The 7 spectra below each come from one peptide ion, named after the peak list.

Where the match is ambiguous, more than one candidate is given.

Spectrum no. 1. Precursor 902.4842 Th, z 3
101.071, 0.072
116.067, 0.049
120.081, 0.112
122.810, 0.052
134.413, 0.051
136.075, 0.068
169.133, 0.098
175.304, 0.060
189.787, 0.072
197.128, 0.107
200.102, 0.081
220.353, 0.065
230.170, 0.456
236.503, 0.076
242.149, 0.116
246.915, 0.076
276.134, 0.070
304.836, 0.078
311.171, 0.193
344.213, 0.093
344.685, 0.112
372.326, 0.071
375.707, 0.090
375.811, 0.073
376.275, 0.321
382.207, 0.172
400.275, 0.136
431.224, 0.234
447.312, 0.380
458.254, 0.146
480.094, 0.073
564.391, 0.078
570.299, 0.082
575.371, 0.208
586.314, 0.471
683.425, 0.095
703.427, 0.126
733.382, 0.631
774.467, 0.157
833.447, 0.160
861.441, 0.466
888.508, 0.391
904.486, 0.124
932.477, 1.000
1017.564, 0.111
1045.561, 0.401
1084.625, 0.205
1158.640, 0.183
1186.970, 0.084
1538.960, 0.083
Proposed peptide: (+229.16)-NNQFQALLQYGDPVNAQQAK(+229.16) (0.99)
Theoretical neutral mass: 2704.4339 Da | Intensity explained: 80% | Bonds covered: 15 of 19 | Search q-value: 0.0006 | From protein: Polypyrimidine tract-binding protein 2 (Ptbp2, Q91Z31) | Order not fixed by the main ion series: Q9-D12, P13-V14
Peak annotations: imm Q (101.071), imm F (120.081), imm Y (136.075), internal PV-CO (169.133), internal PV (197.128), internal QA (200.102), intact tag (230.170), internal LQ (242.149), internal QF (276.134), internal PVN (311.171), b1 (344.213), y1 (376.275), internal PVNA (382.207), y2 (447.312), b2 (458.254), y3 (575.371), b3 (586.314), y4 (703.427), b4 (733.382), y5 (774.467), a5 (833.447), b5 (861.441), y6 (888.508), a6 (904.486), b6 (932.477), a7 (1017.564), b7 (1045.561), y8 (1084.625), b8 (1158.640)

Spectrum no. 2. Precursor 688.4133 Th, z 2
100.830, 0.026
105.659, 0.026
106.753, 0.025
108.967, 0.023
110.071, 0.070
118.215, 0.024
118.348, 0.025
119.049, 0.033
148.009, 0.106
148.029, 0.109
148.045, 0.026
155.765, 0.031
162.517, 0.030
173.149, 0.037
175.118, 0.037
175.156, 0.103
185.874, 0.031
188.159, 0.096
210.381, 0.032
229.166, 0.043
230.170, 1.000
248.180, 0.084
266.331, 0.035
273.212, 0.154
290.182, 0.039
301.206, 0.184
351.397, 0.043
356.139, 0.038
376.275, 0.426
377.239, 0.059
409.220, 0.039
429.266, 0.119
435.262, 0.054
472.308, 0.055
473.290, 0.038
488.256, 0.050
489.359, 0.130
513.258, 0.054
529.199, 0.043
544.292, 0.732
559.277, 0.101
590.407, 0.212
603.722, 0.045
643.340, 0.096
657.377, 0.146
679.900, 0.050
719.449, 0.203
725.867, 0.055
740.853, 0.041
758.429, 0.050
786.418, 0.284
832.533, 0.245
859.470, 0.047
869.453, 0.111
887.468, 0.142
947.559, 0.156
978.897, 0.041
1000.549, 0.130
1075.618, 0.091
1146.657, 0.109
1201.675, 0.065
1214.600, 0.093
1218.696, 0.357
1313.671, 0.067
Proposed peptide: (+229.16)-AQDIETLK(+229.16) (0.99)
Theoretical neutral mass: 1374.8124 Da | Intensity explained: 64% | Bonds covered: 7 of 7 | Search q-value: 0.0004 | From protein: Transcription elongation factor SPT6 (Supt6h, Q62383) | Order not fixed by the main ion series: none
Peak annotations: intact tag (230.170), a1 (273.212), b1 (301.206), y1 (376.275), b2 (429.266), y2 (489.359), b3 (544.292), y3 (590.407), b4 (657.377), precursor-NH3++ (679.900), y4 (719.449), a5 (758.429), b5 (786.418), y5 (832.533), a6 (859.470), b6-H2O (869.453), b6 (887.468), y6 (947.559), b7 (1000.549), y7 (1075.618)

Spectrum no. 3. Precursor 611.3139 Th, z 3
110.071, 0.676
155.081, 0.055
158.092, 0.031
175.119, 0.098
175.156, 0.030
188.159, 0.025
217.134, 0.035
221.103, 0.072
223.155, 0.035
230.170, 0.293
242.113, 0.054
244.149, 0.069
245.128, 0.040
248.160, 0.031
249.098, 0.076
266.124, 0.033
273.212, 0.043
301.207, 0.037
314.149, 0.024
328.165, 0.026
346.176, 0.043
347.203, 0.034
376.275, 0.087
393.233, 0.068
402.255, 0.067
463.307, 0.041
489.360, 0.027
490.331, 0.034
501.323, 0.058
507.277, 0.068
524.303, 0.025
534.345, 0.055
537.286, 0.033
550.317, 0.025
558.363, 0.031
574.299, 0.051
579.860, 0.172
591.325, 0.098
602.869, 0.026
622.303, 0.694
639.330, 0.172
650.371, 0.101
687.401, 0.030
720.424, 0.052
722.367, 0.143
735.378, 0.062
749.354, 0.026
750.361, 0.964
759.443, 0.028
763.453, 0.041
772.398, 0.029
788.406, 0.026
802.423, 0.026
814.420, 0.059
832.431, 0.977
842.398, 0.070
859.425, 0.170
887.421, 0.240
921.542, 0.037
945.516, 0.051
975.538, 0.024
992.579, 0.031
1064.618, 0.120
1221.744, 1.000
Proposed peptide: (+229.16)-YNDQHIPGSPFTAR (0.99)
Theoretical neutral mass: 1830.9216 Da | Intensity explained: 63% | Bonds covered: 10 of 13 | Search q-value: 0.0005 | From protein: Filamin-A (Flna, Q8BTM8) | Order not fixed by the main ion series: G8-S9, P10-F11, T12-A13
Peak annotations: imm H (110.071), internal PG (155.081), y1-NH3 (158.092), y1 (175.119), internal PF-CO (217.134), intact tag (230.170), internal PGS (242.113), internal PF (245.128), internal QH (266.124), internal PFT-H2O (328.165), internal PFT (346.176), y3 (347.203), b1 (393.233), b2 (507.277), y5-NH3 (574.299), y5 (591.325), b3 (622.303), a4 (722.367), y7 (735.378), b4 (750.361), y8-H2O (814.420), y8 (832.431), a5 (859.425), b5 (887.421), y9 (945.516)

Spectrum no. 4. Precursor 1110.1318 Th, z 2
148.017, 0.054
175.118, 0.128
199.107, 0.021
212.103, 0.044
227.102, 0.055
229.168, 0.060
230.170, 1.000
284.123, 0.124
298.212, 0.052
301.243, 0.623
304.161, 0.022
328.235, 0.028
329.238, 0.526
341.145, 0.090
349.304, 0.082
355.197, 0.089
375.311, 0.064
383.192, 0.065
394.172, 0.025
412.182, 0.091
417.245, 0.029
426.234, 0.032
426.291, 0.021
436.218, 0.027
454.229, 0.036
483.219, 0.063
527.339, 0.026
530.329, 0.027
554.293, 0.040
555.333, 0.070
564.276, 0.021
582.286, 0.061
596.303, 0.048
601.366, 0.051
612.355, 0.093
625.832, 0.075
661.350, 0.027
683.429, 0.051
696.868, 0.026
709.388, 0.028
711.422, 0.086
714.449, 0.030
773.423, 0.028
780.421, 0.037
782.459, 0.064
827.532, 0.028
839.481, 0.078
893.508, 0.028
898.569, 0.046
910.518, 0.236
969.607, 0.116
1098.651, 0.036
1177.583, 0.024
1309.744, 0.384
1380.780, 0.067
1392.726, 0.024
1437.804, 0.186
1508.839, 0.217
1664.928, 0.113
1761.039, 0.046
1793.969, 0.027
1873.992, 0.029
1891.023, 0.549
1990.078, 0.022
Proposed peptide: (+229.16)-VPEGVAGAPNEAALLALIER (0.99)
Theoretical neutral mass: 2218.2524 Da | Intensity explained: 86% | Bonds covered: 18 of 19 | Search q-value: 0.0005 | From protein: RNA-binding protein 47 (Rbm47, Q91WT8) | Order not fixed by the main ion series: P9-N10
Peak annotations: y1 (175.118), internal PE-CO (199.107), internal PN (212.103), internal PE (227.102), intact tag (230.170), internal PEG (284.123), internal ALL (298.212), a1 (301.243), y2 (304.161), b1 (329.238), internal PNE (341.145), internal PEGV (383.192), internal APNE (412.182), y3 (417.245), b2 (426.291), internal PEGVA (454.229), internal PNEAA (483.219), a3 (527.339), y4 (530.329), b3 (555.333), internal PNEAAL (596.303), y5 (601.366), b4 (612.355), a5 (683.429), b5 (711.422), y6 (714.449), b6 (782.459), y7 (827.532), b7 (839.481), y8 (898.569), b8 (910.518), y9 (969.607), y10 (1098.651), y12 (1309.744), y13 (1380.780), b13 (1392.726), y14 (1437.804), y15 (1508.839), y17 (1664.928), y18 (1793.969), y19-NH3 (1873.992), y19 (1891.023)

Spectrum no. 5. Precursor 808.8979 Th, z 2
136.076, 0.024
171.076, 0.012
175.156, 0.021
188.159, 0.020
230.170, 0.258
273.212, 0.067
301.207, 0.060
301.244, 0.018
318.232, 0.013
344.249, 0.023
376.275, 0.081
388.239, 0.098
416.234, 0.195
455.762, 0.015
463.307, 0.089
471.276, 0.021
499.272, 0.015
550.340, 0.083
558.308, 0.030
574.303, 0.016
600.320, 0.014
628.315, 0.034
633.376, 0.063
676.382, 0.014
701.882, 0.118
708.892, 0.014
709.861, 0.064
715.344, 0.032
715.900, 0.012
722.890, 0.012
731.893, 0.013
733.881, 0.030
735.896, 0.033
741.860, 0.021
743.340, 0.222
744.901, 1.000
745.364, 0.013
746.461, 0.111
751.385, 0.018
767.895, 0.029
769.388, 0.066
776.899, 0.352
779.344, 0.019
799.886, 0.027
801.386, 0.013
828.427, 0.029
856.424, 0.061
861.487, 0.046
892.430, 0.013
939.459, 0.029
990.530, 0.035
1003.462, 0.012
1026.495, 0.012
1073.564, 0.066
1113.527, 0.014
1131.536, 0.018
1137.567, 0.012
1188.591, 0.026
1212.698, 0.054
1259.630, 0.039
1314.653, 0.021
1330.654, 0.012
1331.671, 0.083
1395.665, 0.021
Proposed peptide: (+229.16)-ADM(+15.99)EDLM(+15.99)SSK(+229.16) (0.99)
Theoretical neutral mass: 1615.7839 Da | Intensity explained: 47% | Bonds covered: 5 of 9 | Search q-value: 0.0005 | From protein: Myosin-10 (Myh10, Q61879) | Order not fixed by the main ion series: M3-M7
Peak annotations: intact tag (230.170), a1 (273.212), b1 (301.207), y1 (376.275), a2 (388.239), b2 (416.234), y2 (463.307), b3-CH4SO (499.272), y3 (550.340), b4-CH4SO (628.315), y4-CH4SO (633.376), b5-CH4SO (743.340), y5-CH4SO (746.461), precursor-CH4SO++ (776.899), precursor-H2O++ (799.886), b6-CH4SO (856.424), y6-CH4SO (861.487), y7-CH4SO (990.530), b7-CH4SO (1003.462), y8-CH4SO (1137.567)

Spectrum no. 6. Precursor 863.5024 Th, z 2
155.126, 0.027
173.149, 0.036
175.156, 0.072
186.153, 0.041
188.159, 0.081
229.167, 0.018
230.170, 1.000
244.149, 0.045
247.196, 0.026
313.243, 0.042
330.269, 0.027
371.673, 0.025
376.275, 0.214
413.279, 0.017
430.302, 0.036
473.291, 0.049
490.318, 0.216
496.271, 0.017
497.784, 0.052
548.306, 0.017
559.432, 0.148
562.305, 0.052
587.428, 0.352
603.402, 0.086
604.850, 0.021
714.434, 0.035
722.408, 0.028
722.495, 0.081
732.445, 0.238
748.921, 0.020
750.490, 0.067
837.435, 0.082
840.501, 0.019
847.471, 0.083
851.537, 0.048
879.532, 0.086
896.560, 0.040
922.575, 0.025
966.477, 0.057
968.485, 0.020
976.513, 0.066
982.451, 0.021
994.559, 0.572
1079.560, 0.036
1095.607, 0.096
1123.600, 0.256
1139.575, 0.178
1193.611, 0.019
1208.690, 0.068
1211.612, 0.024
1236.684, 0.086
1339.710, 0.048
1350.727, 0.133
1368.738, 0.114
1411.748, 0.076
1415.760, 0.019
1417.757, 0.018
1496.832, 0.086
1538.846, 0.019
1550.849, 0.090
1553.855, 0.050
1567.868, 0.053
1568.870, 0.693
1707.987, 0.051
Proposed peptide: (+229.16)-K(+229.16)YEDEINK(+229.16) (0.99)
Theoretical neutral mass: 1724.9917 Da | Intensity explained: 65% | Bonds covered: 7 of 7 | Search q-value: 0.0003 | Order not fixed by the main ion series: none
Peak annotations: intact tag (230.170), y1 (376.275), y2-NH3 (473.291), y2 (490.318), b4++ (497.784), a1 (559.432), b5++ (562.305), b1 (587.428), y3 (603.402), y4-H2O (714.434), a2 (722.495), y4 (732.445), b2 (750.490), y5 (847.471), a3 (851.537), b3 (879.532), y6 (976.513), b4 (994.559), a5 (1095.607), b5 (1123.600), y7 (1139.575), a6 (1208.690), b6 (1236.684), b7 (1350.727)

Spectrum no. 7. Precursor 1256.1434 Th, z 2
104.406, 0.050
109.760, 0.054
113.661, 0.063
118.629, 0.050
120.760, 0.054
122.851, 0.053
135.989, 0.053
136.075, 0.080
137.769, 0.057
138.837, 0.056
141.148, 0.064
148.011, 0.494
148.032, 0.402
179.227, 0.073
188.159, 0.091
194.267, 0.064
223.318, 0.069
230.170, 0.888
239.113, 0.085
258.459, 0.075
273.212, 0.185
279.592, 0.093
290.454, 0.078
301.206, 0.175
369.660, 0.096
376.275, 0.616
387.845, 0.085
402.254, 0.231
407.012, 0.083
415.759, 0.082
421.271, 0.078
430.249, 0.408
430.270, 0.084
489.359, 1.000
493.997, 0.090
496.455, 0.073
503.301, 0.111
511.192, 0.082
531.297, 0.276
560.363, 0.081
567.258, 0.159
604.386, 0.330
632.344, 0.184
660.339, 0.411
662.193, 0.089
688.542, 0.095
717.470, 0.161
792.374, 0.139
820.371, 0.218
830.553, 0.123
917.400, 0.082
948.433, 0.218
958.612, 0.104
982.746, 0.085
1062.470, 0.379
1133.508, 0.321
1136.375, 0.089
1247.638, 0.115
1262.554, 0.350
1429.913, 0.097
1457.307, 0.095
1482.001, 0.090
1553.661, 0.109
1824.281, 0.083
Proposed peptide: (+229.16)-AETEC(+57.02)QNAEYQQLLDIK(+229.16) (0.99)
Theoretical neutral mass: 2510.2728 Da | Intensity explained: 65% | Bonds covered: 15 of 16 | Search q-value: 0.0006 | From protein: Keratin, type I cytoskeletal 10 (Krt10, P02535) | Order not fixed by the main ion series: Y10-Q11
Peak annotations: imm Y (136.075), intact tag (230.170), a1 (273.212), b1 (301.206), y1 (376.275), a2 (402.254), b2 (430.249), y2 (489.359), a3 (503.301), b3 (531.297), y3 (604.386), a4 (632.344), b4 (660.339), y4 (717.470), a5 (792.374), b5 (820.371), y5 (830.553), b6 (948.433), y6 (958.612), b7 (1062.470), b8 (1133.508), precursor-NH3++ (1247.638), b9 (1262.554), b11 (1553.661)

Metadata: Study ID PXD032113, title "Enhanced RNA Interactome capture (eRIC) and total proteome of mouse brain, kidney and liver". The biological source of the sample is Mus musculus. The peptides result from digestion with trypsin. Which instrument? Orbitrap Fusion Lumos.